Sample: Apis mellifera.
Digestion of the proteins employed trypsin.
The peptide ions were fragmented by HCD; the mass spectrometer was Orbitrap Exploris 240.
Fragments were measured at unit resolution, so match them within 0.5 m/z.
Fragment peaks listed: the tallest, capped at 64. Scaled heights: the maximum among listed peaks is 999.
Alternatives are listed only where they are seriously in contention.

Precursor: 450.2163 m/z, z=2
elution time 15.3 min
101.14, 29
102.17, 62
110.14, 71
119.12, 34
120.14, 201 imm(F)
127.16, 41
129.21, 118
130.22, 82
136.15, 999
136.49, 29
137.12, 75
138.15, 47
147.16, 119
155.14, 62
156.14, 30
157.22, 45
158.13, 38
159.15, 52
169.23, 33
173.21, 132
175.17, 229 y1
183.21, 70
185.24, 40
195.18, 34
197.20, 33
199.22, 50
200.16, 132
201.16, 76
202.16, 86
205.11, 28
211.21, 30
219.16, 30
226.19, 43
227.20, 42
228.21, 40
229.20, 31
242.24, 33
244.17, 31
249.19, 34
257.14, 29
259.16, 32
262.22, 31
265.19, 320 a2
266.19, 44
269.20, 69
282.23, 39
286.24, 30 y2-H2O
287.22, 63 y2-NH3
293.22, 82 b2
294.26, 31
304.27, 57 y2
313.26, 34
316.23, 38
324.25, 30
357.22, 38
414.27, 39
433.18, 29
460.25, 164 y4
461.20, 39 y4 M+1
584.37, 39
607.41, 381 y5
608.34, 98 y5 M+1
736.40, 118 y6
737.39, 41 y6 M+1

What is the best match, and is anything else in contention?
YEFGVER [98%]

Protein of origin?
NADH dehydrogenase [ubiquinone] 1 alpha subcomplex subunit 2 (727049, A0A7M7H075), residues 63 to 69.

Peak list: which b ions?
b2.